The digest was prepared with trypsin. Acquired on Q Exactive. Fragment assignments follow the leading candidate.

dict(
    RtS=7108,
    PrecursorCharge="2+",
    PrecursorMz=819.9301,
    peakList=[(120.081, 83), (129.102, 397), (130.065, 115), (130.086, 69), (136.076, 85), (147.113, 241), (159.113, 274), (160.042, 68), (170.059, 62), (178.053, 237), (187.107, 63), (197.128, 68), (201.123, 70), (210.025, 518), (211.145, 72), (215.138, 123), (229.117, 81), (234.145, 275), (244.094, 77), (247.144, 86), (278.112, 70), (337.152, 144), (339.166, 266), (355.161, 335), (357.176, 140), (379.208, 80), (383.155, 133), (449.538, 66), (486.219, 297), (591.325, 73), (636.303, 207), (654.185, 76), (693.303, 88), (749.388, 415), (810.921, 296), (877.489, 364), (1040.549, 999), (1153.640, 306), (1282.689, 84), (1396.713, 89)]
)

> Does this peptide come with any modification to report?
No reportable modification.

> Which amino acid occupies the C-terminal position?
Arginine, symbol R.

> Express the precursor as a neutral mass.
From (m/z − 1.00728) × 2 we get 1637.846 Da.

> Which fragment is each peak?
379.21,y_3
636.30,y_5
749.39,y_6
877.49,y_7
1040.55,y_8
1153.64,y_9
1282.69,y_10
1396.71,y_11
357.18,b_3
486.22,b_4
339.17,b_3-H2O
215.14,a_2
810.92,parent-H2O^2
244.09,NE internal
120.08,F immonium
136.08,Y immonium

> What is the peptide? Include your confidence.
ELNEIYKIQEGFR (0.99)

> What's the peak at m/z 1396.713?
m/z: 1396.713 | Ion: y_11 | Description: the last 11 residues (NEIYKIQEGFR), charge 1+

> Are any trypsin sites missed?
Missed after K7; count 1.

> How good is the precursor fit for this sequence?
The m/z calculates to 819.9279, so the error is +2.6 ppm.